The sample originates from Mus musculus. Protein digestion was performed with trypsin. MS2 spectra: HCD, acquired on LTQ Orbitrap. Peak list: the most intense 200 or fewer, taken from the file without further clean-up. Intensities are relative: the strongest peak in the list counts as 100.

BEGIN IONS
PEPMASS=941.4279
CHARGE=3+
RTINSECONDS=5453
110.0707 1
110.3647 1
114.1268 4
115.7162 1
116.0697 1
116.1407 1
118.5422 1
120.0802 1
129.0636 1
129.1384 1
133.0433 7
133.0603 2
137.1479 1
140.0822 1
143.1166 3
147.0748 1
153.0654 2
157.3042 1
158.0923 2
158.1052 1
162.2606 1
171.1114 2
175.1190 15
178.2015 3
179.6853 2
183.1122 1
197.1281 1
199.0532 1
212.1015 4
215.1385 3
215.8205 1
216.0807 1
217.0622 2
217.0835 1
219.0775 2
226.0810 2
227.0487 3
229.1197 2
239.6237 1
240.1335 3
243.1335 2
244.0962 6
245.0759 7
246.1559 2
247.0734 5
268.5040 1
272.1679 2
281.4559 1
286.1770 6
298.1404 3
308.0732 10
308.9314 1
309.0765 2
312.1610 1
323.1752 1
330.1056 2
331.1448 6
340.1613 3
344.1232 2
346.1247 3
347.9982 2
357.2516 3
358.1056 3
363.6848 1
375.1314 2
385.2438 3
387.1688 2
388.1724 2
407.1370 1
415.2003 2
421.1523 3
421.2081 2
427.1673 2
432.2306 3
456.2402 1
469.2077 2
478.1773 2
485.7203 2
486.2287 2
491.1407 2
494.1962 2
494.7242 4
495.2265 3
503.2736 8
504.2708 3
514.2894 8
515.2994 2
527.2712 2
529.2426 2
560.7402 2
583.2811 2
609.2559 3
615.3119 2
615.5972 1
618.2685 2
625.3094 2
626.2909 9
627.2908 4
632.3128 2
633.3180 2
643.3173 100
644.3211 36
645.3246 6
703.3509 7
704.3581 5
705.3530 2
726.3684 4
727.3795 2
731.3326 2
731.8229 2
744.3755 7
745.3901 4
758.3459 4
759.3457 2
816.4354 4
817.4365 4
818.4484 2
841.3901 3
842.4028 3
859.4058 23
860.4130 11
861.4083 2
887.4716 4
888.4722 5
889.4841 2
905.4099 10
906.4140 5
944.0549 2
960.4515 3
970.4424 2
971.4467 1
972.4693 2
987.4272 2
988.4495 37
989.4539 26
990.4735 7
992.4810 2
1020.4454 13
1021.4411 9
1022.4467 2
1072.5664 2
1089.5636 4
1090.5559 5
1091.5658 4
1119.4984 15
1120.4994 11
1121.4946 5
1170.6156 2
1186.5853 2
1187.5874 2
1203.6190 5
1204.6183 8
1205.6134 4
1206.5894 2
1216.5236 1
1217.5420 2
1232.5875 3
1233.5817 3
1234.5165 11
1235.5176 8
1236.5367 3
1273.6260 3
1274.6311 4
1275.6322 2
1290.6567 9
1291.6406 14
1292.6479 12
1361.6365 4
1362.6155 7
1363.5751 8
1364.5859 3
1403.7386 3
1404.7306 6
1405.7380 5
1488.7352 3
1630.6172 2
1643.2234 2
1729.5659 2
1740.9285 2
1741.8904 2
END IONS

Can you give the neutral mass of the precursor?
2821.262 Da; that is (m/z − 1.00728) times 3.

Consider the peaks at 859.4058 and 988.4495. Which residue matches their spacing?
The separation is 129.0437, consistent with glutamate (E) at residue mass 129.0426.

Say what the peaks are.
175.1190 y1, 643.3173 y5, 758.3459 y6, 905.4099 y7, 1020.4454 y8, 1232.5875 y10, 1361.6365 y11, 286.1770 b2, 385.2438 b3, 514.2894 b4, 744.3755 b6, 859.4058 b7, 988.4495 b8, 494.7242 b8++, 1119.4984 b9, 1234.5165 b10, 731.3326 b12++, 158.0923 y1-NH3, 415.2003 y3-NH3, 529.2426 y4-NH3, 626.2909 y5-NH3, 625.3094 b5-H2O, 726.3684 b6-H2O, 363.6848 b6-H2O++, 841.3901 b7-H2O, 421.2081 b7-H2O++, 970.4424 b8-H2O, 485.7203 b8-H2O++, 1216.5236 b10-H2O, 609.2559 b10-NH3++, 357.2516 a3, 960.4515 a8, 212.1015 int(PN), 215.1385 int(E[Methyl]V-CO), 217.0835 int(TD), 229.1197 int(VE), 243.1335 int(E[Methyl]V), 245.0759 int(DE), 247.0734 int(MD), 340.1613 int(PNQ), 346.1247 int(ETD), 375.1314 int(MDQ), 469.2077 int(PNQE), 120.0802 imm(F), 495.2265 b8++ isotope, 627.2908 y5-NH3 isotope, 644.3211 y5 isotope, 645.3246 y5 2nd isotope, 759.3457 y6 isotope, 860.4130 b7 isotope, 906.4140 y7 isotope, 971.4467 b8-H2O isotope, 989.4539 b8 isotope, 1021.4411 y8 isotope, 1022.4467 y8 2nd isotope, 1120.4994 b9 isotope, 1121.4946 b9 2nd isotope, 1233.5817 y10 isotope, 1235.5176 b10 isotope

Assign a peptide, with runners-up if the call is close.
K[Methyl]E[Methyl]VEETDEMDQVELVDFDPNQER - 90%

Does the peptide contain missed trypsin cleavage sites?
No site was missed.

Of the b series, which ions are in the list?
b2, b3, b4, b6, b7, b8, b9, b10 and b12.